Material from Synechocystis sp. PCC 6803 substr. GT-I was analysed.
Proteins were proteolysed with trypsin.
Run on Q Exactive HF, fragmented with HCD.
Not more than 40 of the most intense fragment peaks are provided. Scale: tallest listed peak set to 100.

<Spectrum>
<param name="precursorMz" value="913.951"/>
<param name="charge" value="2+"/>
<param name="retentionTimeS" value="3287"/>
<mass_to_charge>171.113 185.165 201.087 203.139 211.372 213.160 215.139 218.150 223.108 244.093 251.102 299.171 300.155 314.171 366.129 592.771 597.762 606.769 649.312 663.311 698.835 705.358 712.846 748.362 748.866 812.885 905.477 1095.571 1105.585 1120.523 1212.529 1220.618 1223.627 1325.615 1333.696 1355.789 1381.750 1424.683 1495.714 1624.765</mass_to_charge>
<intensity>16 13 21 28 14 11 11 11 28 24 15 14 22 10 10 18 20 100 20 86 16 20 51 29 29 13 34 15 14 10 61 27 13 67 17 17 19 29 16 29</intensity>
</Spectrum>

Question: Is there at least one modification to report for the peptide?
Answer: Modifications to report: none.

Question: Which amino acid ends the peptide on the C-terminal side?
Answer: Lysine, written K.

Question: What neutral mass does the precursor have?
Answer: Neutral mass = 2 × (m/z − 1.00728) = 1825.887 Da.

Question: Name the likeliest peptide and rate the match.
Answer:
- SYDQLDSITVSDWVAK (90%)

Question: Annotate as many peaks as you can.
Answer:
mz,ion
218.150,y2
705.358,y6
905.477,y8
1105.585,y10
1220.618,y11
1333.696,y12
251.102,b2
366.129,b3
223.108,a2

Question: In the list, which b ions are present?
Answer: b2 and b3.